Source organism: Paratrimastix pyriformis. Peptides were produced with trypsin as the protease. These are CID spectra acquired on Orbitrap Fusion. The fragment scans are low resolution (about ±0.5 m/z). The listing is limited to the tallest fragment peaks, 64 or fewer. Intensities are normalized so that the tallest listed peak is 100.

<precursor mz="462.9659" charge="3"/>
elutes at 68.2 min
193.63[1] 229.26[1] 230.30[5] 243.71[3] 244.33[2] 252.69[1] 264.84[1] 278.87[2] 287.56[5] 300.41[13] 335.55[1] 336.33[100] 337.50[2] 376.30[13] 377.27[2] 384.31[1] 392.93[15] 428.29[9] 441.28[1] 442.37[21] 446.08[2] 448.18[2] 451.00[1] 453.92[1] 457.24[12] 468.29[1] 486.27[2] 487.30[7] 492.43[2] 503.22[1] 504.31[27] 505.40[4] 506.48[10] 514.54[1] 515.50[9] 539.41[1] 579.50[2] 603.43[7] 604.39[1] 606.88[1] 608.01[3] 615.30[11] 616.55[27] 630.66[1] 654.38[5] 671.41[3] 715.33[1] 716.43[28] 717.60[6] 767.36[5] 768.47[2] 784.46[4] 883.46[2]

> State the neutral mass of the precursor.
The value is 1385.876 Da, the product of (m/z − 1.00728) and 3.

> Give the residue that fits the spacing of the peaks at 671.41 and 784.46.
The gap amounts to 113.05; the matching residue is leucine or isoleucine (L/I) at residue mass 113.08.

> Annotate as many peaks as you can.
376.30 (y1 +K(+229.16)), 504.31 (y2 +Q), 603.43 (y3 +V), 716.43 (y4 +L), 671.41 (b4), 336.33 (b4 2+), 784.46 (b5 +L), 392.93 (b5 2+), 883.46 (b6 +V), 442.37 (b6 2+), 506.48 (b7 2+ +Q), 486.27 (y2-H2O), 487.30 (y2-NH3), 654.38 (b4-NH3), 767.36 (b5-NH3), 377.27 (y1 isotope), 505.40 (y2 isotope), 604.39 (y3 isotope), 717.60 (y4 isotope), 768.47 (b5-NH3 isotope)

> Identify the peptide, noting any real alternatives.
1) (+229.16)-RVADLVQK(+229.16) (99%)

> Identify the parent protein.
pyruvate dehydrogenase (NADP(+)) (B0F472), residues 895 to 902 (not unique: other genes encoding it, 1).

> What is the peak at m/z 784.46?
The ion at m/z 784.46 is b5, corresponding to the first 5 residues (RVADL), charge 1+.

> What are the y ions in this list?
y1, y2, y3 and y4.